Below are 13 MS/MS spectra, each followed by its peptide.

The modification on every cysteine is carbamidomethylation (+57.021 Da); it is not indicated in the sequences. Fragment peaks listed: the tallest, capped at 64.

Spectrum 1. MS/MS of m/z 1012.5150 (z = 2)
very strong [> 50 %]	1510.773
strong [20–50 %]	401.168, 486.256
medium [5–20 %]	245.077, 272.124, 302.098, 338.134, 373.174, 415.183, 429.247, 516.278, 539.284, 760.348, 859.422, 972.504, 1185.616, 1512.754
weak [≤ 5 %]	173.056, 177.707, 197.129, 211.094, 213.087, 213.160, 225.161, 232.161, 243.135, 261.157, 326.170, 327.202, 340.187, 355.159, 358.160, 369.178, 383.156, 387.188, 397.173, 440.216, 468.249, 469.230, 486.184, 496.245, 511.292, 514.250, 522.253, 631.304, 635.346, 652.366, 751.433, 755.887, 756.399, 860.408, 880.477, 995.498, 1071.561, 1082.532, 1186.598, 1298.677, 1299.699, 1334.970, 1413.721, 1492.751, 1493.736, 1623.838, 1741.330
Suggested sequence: VGDEIPDLNVLVEDSPANK (prob. 0.99)
Mods: none; Chemical formula: C87H142N22O33; Monoisotopic mass: 2023.0110 Da; Residues the ladder does not order: V1-D3, P16-A17, N18-K19
Ion assignments: 173.06 internal GD | 213.09 internal PD | 213.16 internal VL | 243.14 internal EI | 245.08 internal DE | 261.16 y2 | 272.12 b3 | 302.10 internal GDE | 326.17 internal IPD | 327.20 internal LNV | 340.19 internal EIP | 358.16 internal DEI | 373.17 a4 | 383.16 b4-H2O | 401.17 b4 | 415.18 internal GDEI | 429.25 y4 | 440.22 internal PDLN | 486.26 a5 | 496.25 b5-H2O | 514.25 b5 | 516.28 y5 | 539.28 internal PDLNV | 631.30 y6 | 652.37 internal PDLNVL | 755.89 y14(2+) | 760.35 y7 | 859.42 y8 | 972.50 y9 | 1071.56 y10 | 1185.62 y11 | 1298.68 y12 | 1413.72 y13 | 1492.75 y14-H2O | 1493.74 y14-NH3 | 1510.77 y14 | 1623.84 y15

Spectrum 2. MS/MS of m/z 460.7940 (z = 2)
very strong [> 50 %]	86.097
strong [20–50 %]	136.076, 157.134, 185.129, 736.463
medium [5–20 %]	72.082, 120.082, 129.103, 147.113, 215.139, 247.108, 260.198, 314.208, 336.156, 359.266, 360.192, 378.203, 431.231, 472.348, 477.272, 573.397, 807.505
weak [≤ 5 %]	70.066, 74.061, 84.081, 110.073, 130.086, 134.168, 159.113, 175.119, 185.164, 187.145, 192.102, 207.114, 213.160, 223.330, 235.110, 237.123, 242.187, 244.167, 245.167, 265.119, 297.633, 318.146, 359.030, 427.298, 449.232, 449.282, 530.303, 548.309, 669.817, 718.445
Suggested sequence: LAYTLVLK (prob. 0.99)
Mods: none; Chemical formula: C45H77N9O11; Monoisotopic mass: 919.5743 Da; Residues the ladder does not order: none
Ion assignments: 72.08 immonium V | 74.06 immonium T | 84.08 immonium K-NH3 | 86.10 immonium L/I | 129.10 y1-H2O | 130.09 y1-NH3 | 136.08 immonium Y | 147.11 y1 | 157.13 a2 | 185.13 b2 | 185.16 internal LV-CO | 187.15 internal TL-CO | 207.11 internal AY-CO | 213.16 internal LV | 215.14 internal TL | 235.11 internal AY | 237.12 internal YT-CO | 242.19 y2-H2O | 247.11 internal YT-H2O | 260.20 y2 | 265.12 internal YT | 314.21 internal TLV | 318.15 internal AYT-H2O | 336.16 internal AYT | 359.27 y3 | 360.19 internal YTL-H2O | 378.20 internal YTL | 431.23 b4-H2O | 472.35 y4 | 477.27 internal YTLV | 573.40 y5 | 718.45 y6-H2O | 736.46 y6 | 807.51 y7

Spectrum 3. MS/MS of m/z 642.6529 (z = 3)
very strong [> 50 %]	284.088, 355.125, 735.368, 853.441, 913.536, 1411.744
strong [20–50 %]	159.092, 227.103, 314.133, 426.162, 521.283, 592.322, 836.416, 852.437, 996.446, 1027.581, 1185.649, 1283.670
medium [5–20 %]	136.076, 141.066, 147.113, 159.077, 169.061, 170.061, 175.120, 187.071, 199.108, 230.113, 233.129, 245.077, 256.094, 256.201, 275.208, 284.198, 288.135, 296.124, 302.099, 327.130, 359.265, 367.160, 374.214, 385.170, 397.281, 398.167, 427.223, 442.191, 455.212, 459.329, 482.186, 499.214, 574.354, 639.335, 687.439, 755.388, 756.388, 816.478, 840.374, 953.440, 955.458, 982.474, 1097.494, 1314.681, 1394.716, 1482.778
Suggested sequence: EGDAAAPESANPELDALKK (prob. 0.99)
Mods: none; Chemical formula: C81H132N22O32; Monoisotopic mass: 1924.9378 Da; Residues the ladder does not order: E1-G2, S9-A10, A16-L17
Ion assignments: 147.11 y1 | 159.08 a2 | 169.06 b2-H2O | 187.07 b2 | 275.21 y2 | 284.09 b3-H2O | 296.12 internal PES-H2O | 302.10 b3 | 314.13 internal PES | 355.13 b4-H2O | 385.17 internal APES | 426.16 b5-H2O | 455.21 internal PELD | 459.33 y4 | 499.21 internal PESAN | 574.35 y5 | 639.34 internal PELDAL | 687.44 y6 | 816.48 y7 | 913.54 y8 | 1027.58 y9 | 1185.65 y11 | 1314.68 y12 | 1394.72 y13-NH3 | 1411.74 y13 | 1482.78 y14

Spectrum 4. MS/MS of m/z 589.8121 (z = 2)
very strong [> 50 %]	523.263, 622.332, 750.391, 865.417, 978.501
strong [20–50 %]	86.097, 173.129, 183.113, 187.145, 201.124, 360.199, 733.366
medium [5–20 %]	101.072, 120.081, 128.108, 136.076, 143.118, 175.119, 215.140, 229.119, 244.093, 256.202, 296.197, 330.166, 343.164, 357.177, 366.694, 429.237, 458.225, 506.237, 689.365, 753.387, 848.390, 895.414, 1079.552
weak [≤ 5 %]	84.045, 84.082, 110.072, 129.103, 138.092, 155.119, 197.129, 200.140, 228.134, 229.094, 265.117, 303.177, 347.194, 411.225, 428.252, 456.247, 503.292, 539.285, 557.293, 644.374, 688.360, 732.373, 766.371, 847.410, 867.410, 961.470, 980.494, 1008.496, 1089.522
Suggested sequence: VTLDQVYGGAR (prob. 0.99)
Mods: none; Chemical formula: C51H83N15O17; Monoisotopic mass: 1177.6091 Da; Residues the ladder does not order: G9-A10
Ion assignments: 84.05 immonium Q-NH3 | 86.10 immonium L/I | 101.07 immonium Q | 136.08 immonium Y | 173.13 a2 | 175.12 y1 | 183.11 b2-H2O | 187.15 internal TL-CO | 197.13 internal TL-H2O | 200.14 internal QV-CO | 201.12 b2 | 215.14 internal TL | 228.13 internal QV | 229.12 internal LD | 244.09 internal DQ | 296.20 b3-H2O | 303.18 y3 | 330.17 internal TLD | 343.16 internal DQV | 357.18 internal LDQ | 360.20 y4 | 411.23 b4-H2O | 429.24 b4 | 456.25 internal LDQV | 458.23 internal TLDQ | 506.24 y5-NH3 | 523.26 y5 | 539.29 b5-H2O | 557.29 b5 | 622.33 y6 | 733.37 y7-NH3 | 750.39 y7 | 847.41 y8-H2O | 848.39 y8-NH3 | 865.42 y8 | 961.47 y9-NH3 | 978.50 y9 | 1079.55 y10

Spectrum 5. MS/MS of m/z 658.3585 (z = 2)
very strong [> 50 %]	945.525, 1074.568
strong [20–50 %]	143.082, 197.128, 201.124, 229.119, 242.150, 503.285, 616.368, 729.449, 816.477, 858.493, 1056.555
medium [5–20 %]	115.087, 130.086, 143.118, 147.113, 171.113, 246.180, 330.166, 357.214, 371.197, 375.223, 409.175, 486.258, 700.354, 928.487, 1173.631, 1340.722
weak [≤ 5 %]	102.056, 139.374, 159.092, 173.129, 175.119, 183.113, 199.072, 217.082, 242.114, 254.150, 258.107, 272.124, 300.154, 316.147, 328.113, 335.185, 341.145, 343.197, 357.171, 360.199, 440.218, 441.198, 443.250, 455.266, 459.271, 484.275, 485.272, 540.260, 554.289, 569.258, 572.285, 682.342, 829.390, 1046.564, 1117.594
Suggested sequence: AAVESELLQEVK (prob. 0.99)
Mods: none; Chemical formula: C57H98N14O21; Monoisotopic mass: 1314.7031 Da; Residues the ladder does not order: none
Ion assignments: 102.06 immonium E | 115.09 a2 | 130.09 y1-NH3 | 143.08 b2 | 143.12 internal AV-CO | 147.11 y1 | 171.11 internal AV | 199.07 internal ES-H2O | 201.12 internal VE-CO | 217.08 internal ES | 229.12 internal VE | 242.15 b3 | 246.18 y2 | 258.11 internal QE | 300.15 internal AVE | 330.17 internal SEL | 343.20 a4 | 357.21 y3-H2O | 371.20 b4 | 375.22 y3 | 440.22 b5-H2O | 443.25 internal SELL | 484.28 internal ELLQ | 485.27 y4-H2O | 486.26 y4-NH3 | 503.29 y4 | 569.26 b6-H2O | 616.37 y5 | 682.34 b7-H2O | 700.35 b7 | 729.45 y6 | 858.49 y7 | 928.49 y8-NH3 | 945.53 y8 | 1056.56 y9-H2O | 1074.57 y9 | 1173.63 y10

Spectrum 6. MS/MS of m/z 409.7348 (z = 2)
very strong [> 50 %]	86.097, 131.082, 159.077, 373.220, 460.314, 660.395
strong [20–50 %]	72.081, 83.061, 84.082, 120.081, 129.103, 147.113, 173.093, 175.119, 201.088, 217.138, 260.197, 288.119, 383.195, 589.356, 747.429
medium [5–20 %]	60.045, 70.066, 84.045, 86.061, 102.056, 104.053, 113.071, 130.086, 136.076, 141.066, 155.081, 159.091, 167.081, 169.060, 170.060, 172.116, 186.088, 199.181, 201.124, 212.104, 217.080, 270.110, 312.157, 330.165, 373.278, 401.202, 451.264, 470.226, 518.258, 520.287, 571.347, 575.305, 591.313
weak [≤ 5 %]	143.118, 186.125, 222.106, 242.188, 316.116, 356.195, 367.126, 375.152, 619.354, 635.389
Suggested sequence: ASAESLLK (prob. 0.99)
Mods: none; Chemical formula: C35H63N9O13; Monoisotopic mass: 817.4545 Da; Residues the ladder does not order: none
Ion assignments: 60.05 immonium S | 84.05 immonium E-H2O | 84.08 immonium K-NH3 | 86.10 immonium L/I | 102.06 immonium E | 129.10 y1-H2O | 130.09 y1-NH3 | 131.08 a2 | 141.07 b2-H2O | 147.11 y1 | 159.08 b2 | 173.09 internal AE-CO | 201.09 internal AE | 201.12 internal SL | 212.10 b3-H2O | 217.08 internal ES | 242.19 y2-H2O | 260.20 y2 | 270.11 internal SAE-H2O | 288.12 internal SAE | 312.16 internal ESL-H2O | 330.17 internal ESL | 373.28 y3 | 375.15 internal SAES | 401.20 internal AESL | 460.31 y4 | 571.35 y5-H2O | 589.36 y5 | 660.40 y6 | 747.43 y7

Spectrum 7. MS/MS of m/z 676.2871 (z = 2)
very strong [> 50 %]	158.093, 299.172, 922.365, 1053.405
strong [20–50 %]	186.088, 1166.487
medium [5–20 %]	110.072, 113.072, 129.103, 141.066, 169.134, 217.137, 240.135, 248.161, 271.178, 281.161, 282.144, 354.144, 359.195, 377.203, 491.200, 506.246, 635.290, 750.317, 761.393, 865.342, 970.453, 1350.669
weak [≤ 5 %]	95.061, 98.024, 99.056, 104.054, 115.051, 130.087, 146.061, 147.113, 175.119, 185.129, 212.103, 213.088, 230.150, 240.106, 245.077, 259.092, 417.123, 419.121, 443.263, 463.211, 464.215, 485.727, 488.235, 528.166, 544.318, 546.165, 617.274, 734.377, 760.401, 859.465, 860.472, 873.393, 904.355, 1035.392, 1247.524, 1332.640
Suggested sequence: NALMGDDEEETK (prob. 0.99)
Mods: none; Chemical formula: C53H86N14O25S; Monoisotopic mass: 1350.5609 Da; Residues the ladder does not order: N1-A2
Ion assignments: 104.05 immonium M | 129.10 y1-H2O | 130.09 y1-NH3 | 147.11 y1 | 158.09 a2 | 185.13 internal AL | 186.09 b2 | 230.15 y2-H2O | 245.08 internal DE | 248.16 y2 | 259.09 internal EE | 271.18 a3 | 281.16 b3-H2O | 282.14 b3-NH3 | 299.17 b3 | 359.20 y3-H2O | 377.20 y3 | 417.12 internal GDDE | 419.12 internal MGDD | 488.24 y4-H2O | 506.25 y4 | 617.27 y5-H2O | 635.29 y5 | 750.32 y6 | 865.34 y7 | 904.36 y8-H2O | 922.37 y8 | 1035.39 y9-H2O | 1053.41 y9 | 1166.49 y10

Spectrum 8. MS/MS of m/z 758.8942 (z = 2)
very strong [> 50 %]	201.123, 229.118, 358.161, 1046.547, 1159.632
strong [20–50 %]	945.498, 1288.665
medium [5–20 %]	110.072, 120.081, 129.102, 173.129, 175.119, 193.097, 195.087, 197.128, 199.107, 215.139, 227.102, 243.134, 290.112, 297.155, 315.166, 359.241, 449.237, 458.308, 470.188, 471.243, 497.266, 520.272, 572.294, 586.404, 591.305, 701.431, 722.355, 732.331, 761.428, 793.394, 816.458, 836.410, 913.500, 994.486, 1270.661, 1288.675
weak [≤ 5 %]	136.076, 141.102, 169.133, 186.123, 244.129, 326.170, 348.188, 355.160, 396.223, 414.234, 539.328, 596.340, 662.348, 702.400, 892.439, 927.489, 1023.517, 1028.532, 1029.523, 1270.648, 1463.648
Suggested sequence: DIELTEDDKVALR (prob. 0.99)
Mods: none; Chemical formula: C64H109N17O25; Monoisotopic mass: 1515.7781 Da; Residues the ladder does not order: D1-I2, A11-L12
Ion assignments: 175.12 y1 | 197.13 internal LT-H2O | 201.12 a2 | 215.14 internal LT | 229.12 b2 | 243.13 internal IE | 244.13 internal DK | 358.16 b3 | 359.24 y3 | 414.23 internal DKVA | 458.31 y4 | 471.24 b4 | 572.29 b5 | 586.40 y5 | 701.43 y6 | 816.46 y7 | 927.49 y8-H2O | 945.50 y8 | 1028.53 y9-H2O | 1029.52 y9-NH3 | 1046.55 y9 | 1159.63 y10 | 1270.66 y11-H2O | 1288.68 y11

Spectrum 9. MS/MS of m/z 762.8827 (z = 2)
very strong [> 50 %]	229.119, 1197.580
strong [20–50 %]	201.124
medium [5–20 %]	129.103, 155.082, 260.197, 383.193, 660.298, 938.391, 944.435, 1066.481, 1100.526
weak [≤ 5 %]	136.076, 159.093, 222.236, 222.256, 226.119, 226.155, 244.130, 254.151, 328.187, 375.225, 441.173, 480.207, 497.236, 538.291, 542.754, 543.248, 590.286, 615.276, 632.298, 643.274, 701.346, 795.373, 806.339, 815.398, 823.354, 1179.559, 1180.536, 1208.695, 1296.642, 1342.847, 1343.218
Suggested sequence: VEVPGVENYYDKL (prob. 0.99)
Mods: none; Chemical formula: C70H105N15O23; Monoisotopic mass: 1523.7508 Da; Residues the ladder does not order: V1-E2, G5-V6, K12-L13
Ion assignments: 136.08 immonium Y | 155.08 internal PG | 201.12 a2 | 229.12 b2 | 244.13 internal DK | 254.15 internal VPG | 260.20 y2 | 328.19 b3 | 375.23 y3 | 383.19 internal EVPG | 497.24 internal PGVEN | 538.29 y4 | 590.29 y10-H2O(2+) | 660.30 internal PGVENY | 701.35 y5 | 815.40 y6 | 944.44 y7 | 1100.53 y9 | 1179.56 y10-H2O | 1197.58 y10 | 1296.64 y11

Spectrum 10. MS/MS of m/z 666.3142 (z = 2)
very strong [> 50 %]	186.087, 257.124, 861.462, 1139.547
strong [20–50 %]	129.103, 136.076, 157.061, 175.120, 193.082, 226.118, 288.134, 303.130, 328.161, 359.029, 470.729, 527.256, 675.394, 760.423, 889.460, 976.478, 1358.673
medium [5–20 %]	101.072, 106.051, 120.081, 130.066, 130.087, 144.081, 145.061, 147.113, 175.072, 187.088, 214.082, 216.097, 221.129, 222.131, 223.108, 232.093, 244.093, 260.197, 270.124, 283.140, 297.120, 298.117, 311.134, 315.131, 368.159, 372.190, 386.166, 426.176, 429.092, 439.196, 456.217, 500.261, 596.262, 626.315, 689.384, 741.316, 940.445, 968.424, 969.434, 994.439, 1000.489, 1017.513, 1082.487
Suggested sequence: ANAAQAVENAAAGSS (prob. 0.99)
Mods: none; Chemical formula: C52H86N18O23; Monoisotopic mass: 1330.6113 Da; Residues the ladder does not order: A1-N2, V7-A10, A11-G13
Ion assignments: 101.07 immonium Q | 106.05 y1 | 175.07 y2-H2O | 186.09 b2 | 193.08 y2 | 216.10 internal AGS | 232.09 y3-H2O | 257.12 b3 | 297.12 internal ENA-H2O | 303.13 y4-H2O | 311.13 b4-NH3 | 315.13 internal ENA | 328.16 b4 | 386.17 internal ENAA | 439.20 b5-NH3 | 456.22 b5 | 527.26 b6 | 940.45 b10 | 1139.55 b13

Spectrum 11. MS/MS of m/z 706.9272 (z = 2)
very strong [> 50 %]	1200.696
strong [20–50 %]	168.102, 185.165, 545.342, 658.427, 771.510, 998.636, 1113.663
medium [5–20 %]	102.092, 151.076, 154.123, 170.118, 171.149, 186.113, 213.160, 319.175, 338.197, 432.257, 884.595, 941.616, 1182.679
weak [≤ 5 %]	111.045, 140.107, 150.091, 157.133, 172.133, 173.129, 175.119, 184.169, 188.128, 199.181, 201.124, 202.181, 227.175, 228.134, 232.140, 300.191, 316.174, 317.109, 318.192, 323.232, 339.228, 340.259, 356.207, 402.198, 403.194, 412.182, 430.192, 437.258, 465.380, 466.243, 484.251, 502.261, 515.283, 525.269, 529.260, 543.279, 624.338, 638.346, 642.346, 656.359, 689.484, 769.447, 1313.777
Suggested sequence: VLSDGGLLILLSGR (prob. 0.99)
Mods: none; Chemical formula: C63H113N17O19; Monoisotopic mass: 1411.8399 Da; Residues the ladder does not order: none
Ion assignments: 173.13 internal LS-CO | 175.12 y1 | 185.17 a2 | 199.18 internal LL-CO | 201.12 internal LS | 213.16 b2 | 227.18 internal LL | 228.13 internal GGL | 232.14 y2 | 300.19 b3 | 317.11 internal SDGG | 319.18 y3 | 340.26 internal LLI | 432.26 y4 | 529.26 b6 | 545.34 y5 | 624.34 b7-H2O | 642.35 b7 | 658.43 y6 | 771.51 y7 | 884.60 y8 | 941.62 y9 | 998.64 y10 | 1113.66 y11 | 1182.68 y12-H2O | 1200.70 y12 | 1313.78 y13

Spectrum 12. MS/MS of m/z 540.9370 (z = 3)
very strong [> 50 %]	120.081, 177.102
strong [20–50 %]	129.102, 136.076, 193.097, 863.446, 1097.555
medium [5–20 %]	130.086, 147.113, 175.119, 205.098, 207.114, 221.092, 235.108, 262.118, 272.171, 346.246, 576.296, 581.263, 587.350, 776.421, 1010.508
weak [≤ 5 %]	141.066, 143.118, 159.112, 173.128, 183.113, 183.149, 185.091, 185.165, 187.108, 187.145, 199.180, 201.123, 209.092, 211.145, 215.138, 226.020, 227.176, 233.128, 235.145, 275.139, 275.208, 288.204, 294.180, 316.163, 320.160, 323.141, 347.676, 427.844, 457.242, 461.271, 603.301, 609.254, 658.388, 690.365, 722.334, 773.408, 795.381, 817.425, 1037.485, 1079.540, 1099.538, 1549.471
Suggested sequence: GFGYVSFSSIDDAKK (prob. 0.99)
Mods: none; Chemical formula: C74H109N17O24; Monoisotopic mass: 1619.7831 Da; Residues the ladder does not order: G1-F2, Y4-V5, S9-I10
Ion assignments: 120.08 immonium F | 129.10 y1-H2O | 130.09 y1-NH3 | 136.08 immonium Y | 147.11 y1 | 159.11 internal VS-CO | 173.13 internal SI-CO | 177.10 a2 | 183.11 internal SI-H2O | 187.11 internal VS | 193.10 internal GY-CO | 201.12 internal SI | 205.10 b2 | 207.11 internal SF-CO | 221.09 internal GY | 235.11 internal SF | 262.12 b3 | 275.21 y2 | 320.16 internal GYV | 346.25 y3 | 461.27 y4 | 576.30 y5 | 776.42 y7 | 863.45 y8 | 1010.51 y9 | 1079.54 y10-H2O | 1097.56 y10

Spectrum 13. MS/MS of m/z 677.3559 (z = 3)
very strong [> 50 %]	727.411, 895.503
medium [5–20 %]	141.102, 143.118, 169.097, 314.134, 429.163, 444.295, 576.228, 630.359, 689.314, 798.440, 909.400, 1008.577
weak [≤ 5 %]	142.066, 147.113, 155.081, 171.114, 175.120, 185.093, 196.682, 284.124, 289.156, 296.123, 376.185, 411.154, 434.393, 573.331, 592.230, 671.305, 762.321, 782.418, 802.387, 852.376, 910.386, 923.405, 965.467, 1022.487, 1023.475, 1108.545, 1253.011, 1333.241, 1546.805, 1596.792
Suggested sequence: AVYPSEDFLLPAPGEGVLR (prob. 0.99)
Mods: none; Chemical formula: C94H144N22O28; Monoisotopic mass: 2029.0520 Da; Residues the ladder does not order: A1-V2, Y3-D7, G16-L18
Ion assignments: 141.10 internal PA-CO | 143.12 a2 | 155.08 internal PG | 169.10 internal PA | 171.11 b2 | 175.12 y1 | 185.09 internal PS | 284.12 internal PGE | 296.12 internal PSE-H2O | 314.13 internal PSE | 376.19 internal DFL | 429.16 internal PSED | 444.30 y4 | 573.33 y5 | 576.23 internal PSEDF | 630.36 y6 | 689.31 internal PSEDFL | 727.41 y7 | 762.32 b7 | 798.44 y8 | 895.50 y9 | 909.40 b8 | 1008.58 y10 | 1022.49 b9

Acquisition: The sample material stems from Verticillium dahliae JR2. The study characterises the four velvet proteins of the plant-pathogenic fungus Verticillium dahliae (Vel1, Vel2, Vel3, Vos1) in development, secondary metabolism and tomato infection. For the proteomics part, GFP-tagged velvet proteins were affinity-purified from vegetative mycelium with GFP-Trap beads and compared with free GFP and wild-type controls to find interaction partners. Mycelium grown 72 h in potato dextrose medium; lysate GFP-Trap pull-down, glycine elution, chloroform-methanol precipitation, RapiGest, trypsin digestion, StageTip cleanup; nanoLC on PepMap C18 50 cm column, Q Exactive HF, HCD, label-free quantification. The enzyme used for digestion was trypsin. Acquired on Q Exactive HF. Processing: isotope clusters collapsed and converted to charge 1; other peaks left as measured.